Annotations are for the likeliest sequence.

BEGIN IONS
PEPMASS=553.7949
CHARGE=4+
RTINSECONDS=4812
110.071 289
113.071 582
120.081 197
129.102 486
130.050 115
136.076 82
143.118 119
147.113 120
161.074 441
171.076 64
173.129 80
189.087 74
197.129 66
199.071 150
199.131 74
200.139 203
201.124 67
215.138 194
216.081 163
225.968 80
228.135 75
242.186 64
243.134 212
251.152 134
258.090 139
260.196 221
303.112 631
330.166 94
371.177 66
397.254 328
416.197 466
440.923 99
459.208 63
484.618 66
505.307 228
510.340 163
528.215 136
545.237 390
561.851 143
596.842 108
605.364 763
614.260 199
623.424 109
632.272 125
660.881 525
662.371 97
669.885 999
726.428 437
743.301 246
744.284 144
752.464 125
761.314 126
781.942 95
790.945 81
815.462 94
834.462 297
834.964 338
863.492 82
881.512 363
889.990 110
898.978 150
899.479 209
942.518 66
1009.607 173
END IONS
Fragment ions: 669.885 (y11^2), 605.364 (y10^2), 303.112 (b2), 660.881 (y11-18^2), 129.102 (y1-18), 416.197 (b3), 161.074 (a1), 726.428 (y12^2), 545.237 (b4), 881.512 (y7), 834.964 (y14^2 M+1), 397.254 (y3), 834.462 (y14^2), 110.071 (immonium H), 743.301 (b6-18), 505.307 (y8^2), 260.196 (y2), 243.134 (internal LE), 899.479 (y15^2 M+1), 200.139 (internal NL-28), 614.260 (b5-18), 215.138 (internal LE-28), 1009.607 (y8), 510.340 (y4), 898.978 (y15^2), 744.284 (b6-17), 561.851 (y9^2), 528.215 (b4-17), 251.152 (internal IH), 761.314 (b6), 752.464 (y6), 632.272 (b5), 147.113 (y1), 889.990 (y15-18^2), 623.424 (y5), 596.842 (y10-17^2), 781.942 (y13-18^2), 330.166 (internal LES), 863.492 (y7-18), 790.945 (y13^2), 173.129 (internal SL-28), 228.135 (internal NL), 199.131 (y3^2), 201.124 (internal SL), 484.618 (y12^3), 242.186 (y2-18), 459.208 (internal LESE)
Likeliest peptide: [+57.0215]-MNLESEIESLKEELIHLK
ID confidence: 0.65
Could also be: M[+57.0215]NLESEIESLKEELIHLK (0.05)

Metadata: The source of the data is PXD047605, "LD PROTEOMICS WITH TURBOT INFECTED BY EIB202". Biological source: Scophthalmus maximus. Experimental condition: material: liver lipid droplets; time: 48 hours post-injection; treatment: PBS injection (control). Peptides were generated by digestion with trypsin. Fragmentation was carried out by HCD, with Q Exactive HF as the instrument.